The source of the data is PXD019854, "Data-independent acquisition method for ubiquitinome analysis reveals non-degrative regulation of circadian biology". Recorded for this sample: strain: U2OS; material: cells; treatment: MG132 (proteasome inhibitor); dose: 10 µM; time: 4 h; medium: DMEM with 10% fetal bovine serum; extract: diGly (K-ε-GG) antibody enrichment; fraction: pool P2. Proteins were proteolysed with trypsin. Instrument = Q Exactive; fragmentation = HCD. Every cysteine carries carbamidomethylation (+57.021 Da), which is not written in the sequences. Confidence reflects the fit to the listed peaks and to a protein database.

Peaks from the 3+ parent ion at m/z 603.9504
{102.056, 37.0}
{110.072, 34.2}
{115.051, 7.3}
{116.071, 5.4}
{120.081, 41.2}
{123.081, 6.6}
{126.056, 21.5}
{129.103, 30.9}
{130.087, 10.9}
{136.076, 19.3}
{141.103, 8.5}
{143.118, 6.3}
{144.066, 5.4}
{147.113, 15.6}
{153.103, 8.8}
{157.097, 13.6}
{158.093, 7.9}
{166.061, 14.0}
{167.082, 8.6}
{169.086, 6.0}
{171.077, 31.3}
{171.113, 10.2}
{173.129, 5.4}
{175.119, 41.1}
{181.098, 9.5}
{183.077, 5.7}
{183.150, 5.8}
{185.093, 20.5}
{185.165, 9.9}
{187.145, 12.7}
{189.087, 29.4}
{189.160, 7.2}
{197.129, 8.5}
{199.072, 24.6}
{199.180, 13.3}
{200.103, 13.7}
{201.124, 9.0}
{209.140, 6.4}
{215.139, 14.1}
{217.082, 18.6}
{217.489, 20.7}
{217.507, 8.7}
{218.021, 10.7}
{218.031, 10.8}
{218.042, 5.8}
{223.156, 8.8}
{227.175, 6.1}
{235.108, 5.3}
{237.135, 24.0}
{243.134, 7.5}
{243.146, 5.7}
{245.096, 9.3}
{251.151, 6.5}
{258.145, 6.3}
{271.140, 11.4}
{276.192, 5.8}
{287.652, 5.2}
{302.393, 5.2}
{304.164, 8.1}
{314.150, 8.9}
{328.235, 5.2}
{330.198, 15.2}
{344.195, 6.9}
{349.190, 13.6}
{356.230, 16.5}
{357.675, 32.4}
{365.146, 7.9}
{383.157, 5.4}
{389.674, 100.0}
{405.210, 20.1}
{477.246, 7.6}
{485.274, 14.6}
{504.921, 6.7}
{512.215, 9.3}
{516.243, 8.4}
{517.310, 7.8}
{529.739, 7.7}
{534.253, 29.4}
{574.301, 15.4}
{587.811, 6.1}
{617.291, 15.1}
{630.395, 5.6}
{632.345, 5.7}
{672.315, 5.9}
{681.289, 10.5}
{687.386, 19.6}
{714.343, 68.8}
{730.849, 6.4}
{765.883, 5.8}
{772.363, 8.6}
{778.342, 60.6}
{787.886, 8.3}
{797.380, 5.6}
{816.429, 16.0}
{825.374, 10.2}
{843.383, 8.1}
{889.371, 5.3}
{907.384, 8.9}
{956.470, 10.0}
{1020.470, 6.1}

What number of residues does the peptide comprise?
Residues: 14.

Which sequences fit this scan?
#1 ESPSFK(gg)LEPM(ox)ETER (prob. 99%)

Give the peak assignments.
a1 102.06
imm F 120.08
y1-NH3 158.09
y1 175.12
a2 189.09
b2-H2O 199.07
b2 217.08
y2 304.16
y6-CH4SO²⁺ 357.68
b4-H2O 383.16
y6²⁺ 389.67
y3 405.21
int SFK(gg) 477.25
int K(gg)LE 485.27
y4-H2O 516.24
y4 534.25
int PSFK(gg) 574.30
y5-CH4SO 617.29
int FK(gg)LE 632.35
y5 681.29
int PSFK(gg)L 687.39
y6-CH4SO 714.34
b6-H2O 772.36
y6 778.34
y12²⁺ 797.38
int PSFK(gg)LE 816.43
y7-CH4SO 843.38
y7-H2O 889.37
y7 907.38
y8-CH4SO 956.47
y8 1020.47

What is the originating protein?
Zinc finger protein 263 (ZNF263, O14978), residues 152 to 165.

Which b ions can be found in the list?
b2.